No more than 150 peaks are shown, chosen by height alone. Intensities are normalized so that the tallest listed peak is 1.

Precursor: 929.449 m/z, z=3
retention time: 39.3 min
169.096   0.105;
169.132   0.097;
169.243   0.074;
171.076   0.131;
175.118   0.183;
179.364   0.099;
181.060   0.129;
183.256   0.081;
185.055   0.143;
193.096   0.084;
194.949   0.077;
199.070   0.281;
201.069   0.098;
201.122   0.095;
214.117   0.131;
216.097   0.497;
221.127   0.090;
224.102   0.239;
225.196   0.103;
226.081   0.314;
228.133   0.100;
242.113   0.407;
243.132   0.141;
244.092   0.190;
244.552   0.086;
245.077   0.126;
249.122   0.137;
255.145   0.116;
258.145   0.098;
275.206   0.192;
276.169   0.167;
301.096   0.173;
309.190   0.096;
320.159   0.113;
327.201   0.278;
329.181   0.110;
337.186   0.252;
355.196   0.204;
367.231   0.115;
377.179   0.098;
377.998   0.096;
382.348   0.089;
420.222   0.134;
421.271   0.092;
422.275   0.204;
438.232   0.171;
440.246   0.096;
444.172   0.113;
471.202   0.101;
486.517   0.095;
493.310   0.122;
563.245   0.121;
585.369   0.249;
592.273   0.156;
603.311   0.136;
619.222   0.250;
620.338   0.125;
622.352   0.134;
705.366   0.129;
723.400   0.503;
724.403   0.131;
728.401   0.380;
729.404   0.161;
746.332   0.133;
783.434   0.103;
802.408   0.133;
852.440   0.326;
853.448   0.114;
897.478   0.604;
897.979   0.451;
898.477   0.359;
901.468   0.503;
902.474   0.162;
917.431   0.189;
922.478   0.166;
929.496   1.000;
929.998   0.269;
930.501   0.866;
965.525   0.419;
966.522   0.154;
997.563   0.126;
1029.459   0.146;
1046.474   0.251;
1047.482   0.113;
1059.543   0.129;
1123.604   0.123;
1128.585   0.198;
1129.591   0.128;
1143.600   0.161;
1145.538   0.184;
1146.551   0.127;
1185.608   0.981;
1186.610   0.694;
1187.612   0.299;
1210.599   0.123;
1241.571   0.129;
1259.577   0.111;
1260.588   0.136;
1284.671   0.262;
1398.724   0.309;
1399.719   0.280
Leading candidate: NEPGSITFQADEVNVGYLETEAFKK
Estimated confidence: 99%
Also possible: nothing close
Molecular formula: C124H188N30O43
Explained intensity: 37%
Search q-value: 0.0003
Source protein: UDP-N-acetylglucosamine 1-carboxyvinyltransferase (murA, A5FNP8)
Location: 67-91
Organism: Flavobacterium johnsoniae
Residues whose order the peaks leave open: N1-E2, P3-V13
Annotation: 275.206 = y2; 422.275 = y3; 493.310 = y4; 622.352 = y5; 723.400 = y6; 852.440 = y7; 965.525 = y8; 1128.585 = y9; 1185.608 = y10; 1284.671 = y11; 1398.724 = y12; 244.092 = b2; 226.081 = b2-H2O; 216.097 = a2; 224.102 = internal PGS-H2O; 242.113 = internal PGS; 258.145 = internal GSI; 320.159 = internal VGY; 355.196 = internal PGSI; 377.179 = internal TFQ; 444.172 = internal QADE; 603.311 = internal PGSITF; 724.403 = y6 13C; 853.448 = y7 13C; 966.522 = y8 13C; 1129.591 = y9 13C; 1186.610 = y10 13C; 1187.612 = y10 13C2; 1399.719 = y12 13C

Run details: Derived from Flavobacterium johnsoniae UW101. Experimental condition: strain: UW101; material: soluble fraction; extract: SDS-PAGE gel bands, trypsin digest. The enzyme used for digestion was trypsin. The measurements were made on Orbitrap Fusion Lumos.